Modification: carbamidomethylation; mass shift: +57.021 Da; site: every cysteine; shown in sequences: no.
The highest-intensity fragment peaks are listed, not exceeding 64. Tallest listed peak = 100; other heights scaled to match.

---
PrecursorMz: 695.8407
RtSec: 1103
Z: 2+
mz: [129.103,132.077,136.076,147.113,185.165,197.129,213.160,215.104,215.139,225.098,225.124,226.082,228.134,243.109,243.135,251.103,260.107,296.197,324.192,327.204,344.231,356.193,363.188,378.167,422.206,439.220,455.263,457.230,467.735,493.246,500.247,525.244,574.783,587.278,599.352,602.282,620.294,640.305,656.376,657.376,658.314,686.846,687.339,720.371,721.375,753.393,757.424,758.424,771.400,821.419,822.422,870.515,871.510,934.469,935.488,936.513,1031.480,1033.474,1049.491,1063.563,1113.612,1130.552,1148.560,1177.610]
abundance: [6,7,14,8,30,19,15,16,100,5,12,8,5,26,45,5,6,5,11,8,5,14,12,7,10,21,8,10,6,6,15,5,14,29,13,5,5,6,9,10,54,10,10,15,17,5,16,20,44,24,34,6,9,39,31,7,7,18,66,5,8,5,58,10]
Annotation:
y1+: 147.113
y3+: 363.188
y4+: 500.247
y5+: 587.278
y6+: 658.314
y7+: 771.400
y8+: 934.469
y8++: 467.735
y9+: 1049.491
y9++: 525.244
y10+: 1148.560
y10++: 574.783
b2+: 243.135
b4+: 457.230
b5+: 620.294
y1-H2O+: 129.103
y6-H2O+: 640.305
y7-H2O+: 753.393
y9-H2O+: 1031.480
y10-H2O+: 1130.552
b2-H2O+: 225.124
b3-H2O+: 324.192
b4-H2O+: 439.220
b5-H2O+: 602.282
a2+: 215.139
prec-H2O++: 686.846
prec-NH3++: 687.339
internal VD: 215.104
internal SH: 225.098
internal VDY: 378.167
immonium Y: 136.076
Proposed peptide: EIVDYLASHSEK (fairly confident)
Chemical formula: C61H95N15O22; Matched intensity: 60%; From protein: Hemerythrin-like domain-containing protein (VC_2358, Q9KPK9); Location: 70-81; Precursor neutral mass: 1389.667 Da; Order not fixed by the main ion series: E1-I2, S10-E11
Probably co-isolated: VINQLTGGLAGM(+15.99)AK (2+, m/z 694.88): b2+ 213.160, b3+ 327.204, y4+ 422.206, b4+ 455.263, y5+ 493.246, y8+ 720.371, y9+ 821.419

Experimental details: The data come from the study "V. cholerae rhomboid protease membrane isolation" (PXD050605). The biological source of the sample is Vibrio cholerae O1 biovar El Tor str. N16961. Recorded for this sample: strain: N16961; material: membrane fraction; fraction: gel band 10. Cleavage enzyme: trypsin. Instrument of acquisition: Orbitrap Fusion Lumos.